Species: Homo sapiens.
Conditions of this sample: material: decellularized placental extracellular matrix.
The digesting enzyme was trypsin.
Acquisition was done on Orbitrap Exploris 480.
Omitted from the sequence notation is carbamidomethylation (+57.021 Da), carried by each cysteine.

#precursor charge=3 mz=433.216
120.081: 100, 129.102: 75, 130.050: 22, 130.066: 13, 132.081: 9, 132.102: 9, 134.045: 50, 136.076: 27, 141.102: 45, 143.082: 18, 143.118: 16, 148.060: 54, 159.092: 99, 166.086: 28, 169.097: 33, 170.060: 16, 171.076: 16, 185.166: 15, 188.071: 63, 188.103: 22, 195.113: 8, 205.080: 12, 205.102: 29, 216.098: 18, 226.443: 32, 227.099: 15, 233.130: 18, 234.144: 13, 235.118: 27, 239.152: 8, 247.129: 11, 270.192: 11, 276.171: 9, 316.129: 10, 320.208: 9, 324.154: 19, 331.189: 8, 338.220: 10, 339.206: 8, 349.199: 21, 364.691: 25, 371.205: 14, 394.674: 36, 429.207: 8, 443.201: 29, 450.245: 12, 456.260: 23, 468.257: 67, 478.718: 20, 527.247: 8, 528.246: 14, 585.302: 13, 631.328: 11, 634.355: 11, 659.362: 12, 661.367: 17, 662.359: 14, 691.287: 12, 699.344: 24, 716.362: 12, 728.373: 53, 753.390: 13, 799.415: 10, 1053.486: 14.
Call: NTWPAPYPHSK, probability 0.99
Molecular formula: C61H84N16O16 | Calculated mass: 1296.6251 Da | Protein's organism: Homo sapiens | Peptide ends: one end was not made by the enzyme | Stretches of unproven order: N1-T2, W3-P4, S10-K11
Peak identities: 234.144 y2, 371.205 y3, 468.257 y4, 631.328 y5, 728.373 y6, 364.691 y6²⁺, 799.415 y7, 216.098 b2, 129.102 y1-H2O, 450.245 y4-H2O, 188.103 a2, 136.076 Imm-Y, 159.092 Imm-W